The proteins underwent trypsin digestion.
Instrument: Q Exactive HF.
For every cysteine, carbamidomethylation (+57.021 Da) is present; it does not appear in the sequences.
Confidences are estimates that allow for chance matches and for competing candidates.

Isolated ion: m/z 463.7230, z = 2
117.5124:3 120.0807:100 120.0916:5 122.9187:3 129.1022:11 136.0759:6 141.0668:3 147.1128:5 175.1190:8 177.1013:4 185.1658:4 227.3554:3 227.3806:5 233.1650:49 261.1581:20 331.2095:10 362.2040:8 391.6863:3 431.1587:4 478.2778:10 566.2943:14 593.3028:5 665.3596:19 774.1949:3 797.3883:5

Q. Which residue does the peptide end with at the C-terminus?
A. R, arginine.

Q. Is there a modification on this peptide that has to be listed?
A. The answer is no.

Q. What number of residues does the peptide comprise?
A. It has 8 residues.

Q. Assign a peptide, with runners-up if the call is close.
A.
1. EGFDFGVR - firm, 99%

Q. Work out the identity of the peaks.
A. 120.0807 is imm(F); 478.2778 is y4; 331.2095 is y3; 175.1190 is y1; 797.3883 is y7; 593.3028 is y5; 431.1587 is b4-H2O

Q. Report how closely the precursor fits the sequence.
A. theoretical_mz=463.7220; error=+2.2 ppm.

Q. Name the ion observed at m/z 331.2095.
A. At m/z 331.2095: y3, corresponding to the last 3 residues (GVR), charge 1+.